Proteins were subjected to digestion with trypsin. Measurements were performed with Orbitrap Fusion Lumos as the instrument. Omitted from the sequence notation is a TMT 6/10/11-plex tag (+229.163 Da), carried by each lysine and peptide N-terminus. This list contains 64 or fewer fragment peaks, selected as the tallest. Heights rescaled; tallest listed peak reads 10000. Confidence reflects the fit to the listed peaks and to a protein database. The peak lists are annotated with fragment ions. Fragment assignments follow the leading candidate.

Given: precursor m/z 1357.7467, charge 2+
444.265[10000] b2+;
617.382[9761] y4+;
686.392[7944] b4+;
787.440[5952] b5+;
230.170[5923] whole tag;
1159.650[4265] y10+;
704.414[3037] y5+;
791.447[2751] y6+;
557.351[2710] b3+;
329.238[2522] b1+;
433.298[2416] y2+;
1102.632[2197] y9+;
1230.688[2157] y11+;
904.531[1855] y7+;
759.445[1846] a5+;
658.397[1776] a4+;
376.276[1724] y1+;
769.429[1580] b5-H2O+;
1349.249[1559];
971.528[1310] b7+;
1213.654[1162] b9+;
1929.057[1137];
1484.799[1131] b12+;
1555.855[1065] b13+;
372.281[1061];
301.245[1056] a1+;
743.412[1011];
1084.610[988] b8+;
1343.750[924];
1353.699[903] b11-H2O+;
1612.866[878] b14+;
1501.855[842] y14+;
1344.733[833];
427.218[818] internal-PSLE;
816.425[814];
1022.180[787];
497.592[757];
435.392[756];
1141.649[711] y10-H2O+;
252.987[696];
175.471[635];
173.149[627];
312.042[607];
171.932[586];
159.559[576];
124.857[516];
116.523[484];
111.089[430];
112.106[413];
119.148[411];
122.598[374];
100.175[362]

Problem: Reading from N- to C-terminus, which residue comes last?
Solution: Lysine, K.

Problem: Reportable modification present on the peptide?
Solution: No, none to report.

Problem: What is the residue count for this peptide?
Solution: Residue count: 23.

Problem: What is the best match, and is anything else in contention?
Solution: VDIETPSLEGTLAGPTLSSPSGK
Confidence: 0.99

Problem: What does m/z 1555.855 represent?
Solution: Ion: b13+. m/z: 1555.855. Corresponds to the first 13 residues (VDIETPSLEGTLA), charge 1+.

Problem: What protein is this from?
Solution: AHNAK nucleoprotein (AHNAK, A0A8C0MJ24), residues 547 to 569; the same sequence is also encoded elsewhere (other genes: 1).